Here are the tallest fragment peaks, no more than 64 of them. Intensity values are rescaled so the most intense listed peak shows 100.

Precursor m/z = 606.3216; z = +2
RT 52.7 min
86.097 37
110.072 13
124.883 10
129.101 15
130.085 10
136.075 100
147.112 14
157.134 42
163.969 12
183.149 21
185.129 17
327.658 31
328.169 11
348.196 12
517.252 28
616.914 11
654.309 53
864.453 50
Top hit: AIYPIHMNPR 0.90
Mods: none
Explained intensity: 79%
Bond coverage: 4 of 9
Organism: Streptococcus pneumoniae
Order taken from the database: A1-I2, P4-I5, M7-R10
Explained peaks:
136.08	Imm-Y
654.31	y5
864.45	y7
157.13	a2
86.10	Imm-L/I
327.66	y5²⁺
517.25	y4
185.13	b2
110.07	Imm-H
348.20	b3

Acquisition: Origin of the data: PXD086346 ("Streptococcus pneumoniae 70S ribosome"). The sample derives from Streptococcus pneumoniae TIGR4. Purified 70S ribosomes were lysed in LDS buffer with nuclease. 20 µg of protein was run partway into a 10% Bis-Tris gel and Coomassie stained. Each lane was cut into three slices and digested with trypsin. LC-MS/MS on a Q Exactive HF. Recorded for this sample: strain: TIGR4; material: purified 70S ribosome; extract: in-gel trypsin digest, three gel slices. The protein sample was treated with trypsin for digestion. Data acquired on Q Exactive HF.